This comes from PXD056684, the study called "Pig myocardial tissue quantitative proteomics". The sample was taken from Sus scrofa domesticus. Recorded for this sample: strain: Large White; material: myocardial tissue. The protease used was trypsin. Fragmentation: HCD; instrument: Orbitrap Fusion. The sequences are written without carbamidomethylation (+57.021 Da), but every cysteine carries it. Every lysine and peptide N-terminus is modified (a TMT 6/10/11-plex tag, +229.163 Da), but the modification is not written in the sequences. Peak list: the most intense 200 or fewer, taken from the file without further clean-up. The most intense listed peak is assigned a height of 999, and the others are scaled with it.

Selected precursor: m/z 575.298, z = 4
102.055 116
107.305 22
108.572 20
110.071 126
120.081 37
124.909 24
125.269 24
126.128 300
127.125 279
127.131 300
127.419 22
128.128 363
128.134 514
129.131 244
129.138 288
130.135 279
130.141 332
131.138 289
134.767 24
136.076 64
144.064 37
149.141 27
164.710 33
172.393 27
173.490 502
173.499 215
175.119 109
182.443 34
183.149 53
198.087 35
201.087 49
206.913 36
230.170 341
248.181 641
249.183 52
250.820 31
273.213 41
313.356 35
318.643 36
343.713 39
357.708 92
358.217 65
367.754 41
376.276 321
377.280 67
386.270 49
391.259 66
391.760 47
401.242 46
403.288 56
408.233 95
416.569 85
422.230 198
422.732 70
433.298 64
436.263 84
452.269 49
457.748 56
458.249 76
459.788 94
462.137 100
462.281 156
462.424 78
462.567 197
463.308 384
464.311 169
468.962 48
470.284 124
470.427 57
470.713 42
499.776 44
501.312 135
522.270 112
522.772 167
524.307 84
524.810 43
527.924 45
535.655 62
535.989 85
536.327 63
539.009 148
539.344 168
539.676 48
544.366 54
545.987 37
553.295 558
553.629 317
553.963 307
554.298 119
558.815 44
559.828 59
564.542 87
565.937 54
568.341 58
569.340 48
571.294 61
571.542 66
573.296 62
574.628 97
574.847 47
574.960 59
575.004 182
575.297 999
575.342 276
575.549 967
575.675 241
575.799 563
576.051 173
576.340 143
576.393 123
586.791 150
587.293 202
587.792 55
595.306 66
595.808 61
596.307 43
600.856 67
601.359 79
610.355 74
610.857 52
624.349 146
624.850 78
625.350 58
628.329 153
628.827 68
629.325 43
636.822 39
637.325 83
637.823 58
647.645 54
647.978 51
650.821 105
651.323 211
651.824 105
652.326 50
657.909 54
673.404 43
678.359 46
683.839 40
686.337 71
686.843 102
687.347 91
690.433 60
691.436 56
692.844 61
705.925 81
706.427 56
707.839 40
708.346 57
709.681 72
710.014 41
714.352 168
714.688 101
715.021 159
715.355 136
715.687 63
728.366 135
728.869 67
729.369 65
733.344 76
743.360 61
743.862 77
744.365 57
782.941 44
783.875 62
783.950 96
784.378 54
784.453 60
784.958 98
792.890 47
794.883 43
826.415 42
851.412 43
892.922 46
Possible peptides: no peptide assigned
Precursor neutral mass: 2297.163 Da